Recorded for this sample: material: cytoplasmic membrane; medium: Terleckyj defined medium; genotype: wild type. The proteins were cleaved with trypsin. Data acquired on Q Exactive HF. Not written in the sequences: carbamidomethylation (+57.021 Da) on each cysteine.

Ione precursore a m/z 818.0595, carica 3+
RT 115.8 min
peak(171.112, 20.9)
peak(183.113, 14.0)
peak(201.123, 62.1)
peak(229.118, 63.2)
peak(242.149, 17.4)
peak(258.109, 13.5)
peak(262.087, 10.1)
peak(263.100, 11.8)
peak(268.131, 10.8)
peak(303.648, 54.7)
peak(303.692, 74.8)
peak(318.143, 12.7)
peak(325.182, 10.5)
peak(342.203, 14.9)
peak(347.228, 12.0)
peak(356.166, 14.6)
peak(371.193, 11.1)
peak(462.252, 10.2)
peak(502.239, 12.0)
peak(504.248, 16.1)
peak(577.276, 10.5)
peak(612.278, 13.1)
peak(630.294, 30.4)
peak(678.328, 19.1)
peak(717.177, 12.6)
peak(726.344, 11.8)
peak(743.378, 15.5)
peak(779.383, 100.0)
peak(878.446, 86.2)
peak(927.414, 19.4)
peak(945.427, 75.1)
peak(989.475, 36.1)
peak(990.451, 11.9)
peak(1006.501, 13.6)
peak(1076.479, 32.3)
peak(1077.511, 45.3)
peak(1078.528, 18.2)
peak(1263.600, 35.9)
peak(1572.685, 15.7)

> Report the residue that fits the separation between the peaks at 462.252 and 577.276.
Subtraction gives 115.024, which matches the residue mass of aspartate (D) (115.027).

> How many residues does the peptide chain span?
The peptide is 22 residues long.

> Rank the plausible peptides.
QMIEQLSDMIDAAQVTTDDTVK
Reliability: 0.99

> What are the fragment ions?
183.11 -> internal LS-H2O, 201.12 -> internal LS, 229.12 -> internal ID, 242.15 -> internal QL, 258.11 -> internal EQ, 347.23 -> y3, 356.17 -> b3-NH3, 371.19 -> internal IEQ, 462.25 -> y4, 502.24 -> b4, 577.28 -> y5, 612.28 -> b5-H2O, 630.29 -> b5, 678.33 -> y6, 726.34 -> b6-NH3, 743.38 -> b6, 779.38 -> y7, 878.45 -> y8, 927.41 -> b8-H2O, 945.43 -> b8, 989.48 -> y9-NH3, 1006.50 -> y9, 1076.48 -> b9, 1263.60 -> y12

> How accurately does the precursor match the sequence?
The theoretical m/z is 818.0576, which gives an error of +2.3 ppm.

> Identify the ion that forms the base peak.
The m/z 779.383 peak is y7, meaning the last 7 residues (TTDDTVK), charge 1+.

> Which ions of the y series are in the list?
y3, y4, y5, y6, y7, y8, y9 and y12.

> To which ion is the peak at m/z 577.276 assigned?
What appears at m/z 577.276 is y5, namely the last 5 residues (DDTVK), charge 1+.